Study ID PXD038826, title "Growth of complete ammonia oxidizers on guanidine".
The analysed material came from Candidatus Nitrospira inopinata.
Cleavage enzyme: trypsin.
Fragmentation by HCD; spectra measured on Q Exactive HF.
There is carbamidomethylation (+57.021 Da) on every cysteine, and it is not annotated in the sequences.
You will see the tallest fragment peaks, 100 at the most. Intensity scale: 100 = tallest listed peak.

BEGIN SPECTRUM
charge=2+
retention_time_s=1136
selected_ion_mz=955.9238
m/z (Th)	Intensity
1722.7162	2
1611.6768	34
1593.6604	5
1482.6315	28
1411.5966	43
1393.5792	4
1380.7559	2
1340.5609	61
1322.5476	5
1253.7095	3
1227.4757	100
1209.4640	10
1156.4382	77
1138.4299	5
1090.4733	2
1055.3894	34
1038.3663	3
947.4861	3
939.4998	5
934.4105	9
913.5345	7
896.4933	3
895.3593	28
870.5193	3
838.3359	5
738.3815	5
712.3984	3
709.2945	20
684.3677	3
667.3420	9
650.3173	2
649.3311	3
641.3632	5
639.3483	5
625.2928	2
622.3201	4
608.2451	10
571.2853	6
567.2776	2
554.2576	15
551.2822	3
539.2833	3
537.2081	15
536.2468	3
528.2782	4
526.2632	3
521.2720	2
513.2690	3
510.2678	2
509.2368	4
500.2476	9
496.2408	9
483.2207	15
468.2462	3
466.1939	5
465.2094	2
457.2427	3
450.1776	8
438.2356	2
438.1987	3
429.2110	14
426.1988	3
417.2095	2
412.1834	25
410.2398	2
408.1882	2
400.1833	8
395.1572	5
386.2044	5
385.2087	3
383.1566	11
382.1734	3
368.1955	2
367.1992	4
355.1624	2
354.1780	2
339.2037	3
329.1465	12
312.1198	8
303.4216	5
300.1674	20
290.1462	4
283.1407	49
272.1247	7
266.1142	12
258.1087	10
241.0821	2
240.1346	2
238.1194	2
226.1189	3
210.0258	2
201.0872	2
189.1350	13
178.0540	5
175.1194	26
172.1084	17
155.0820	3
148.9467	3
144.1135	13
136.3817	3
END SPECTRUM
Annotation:
144.11,a1
175.12,y1
201.09,EA internal
258.11,QE internal
272.12,EAA internal
283.14,b2-NH3
290.15,y2
300.17,b2
329.15,QEA internal
385.21,EAAL internal
400.18,QEAA internal
412.18,b3-NH3
429.21,b3
450.18,y3
483.22,b4-NH3
500.25,b4
537.21,y4
554.26,b5-NH3
571.29,b5
608.25,y5
667.34,b6-NH3
684.37,b6
709.29,y6
738.38,b7-NH3
838.34,y7
895.36,y8
1038.37,y9-NH3
1055.39,y9
1138.43,y10-H2O
1156.44,y10
1209.46,y11-H2O
1227.48,y11
1322.55,y12-H2O
1340.56,y12
1393.58,y13-H2O
1411.60,y13
1482.63,y14
1593.66,y15-H2O
1611.68,y15
1722.72,y16-NH3
Assignment: K[Carbamyl]QEAALATCGETASCDR
Chance of being right: 90%
Formula: C73H123N25O31S2
Calculated mass: 1909.8258 Da
Mass error: +3.8 ppm
Matched intensity: 75%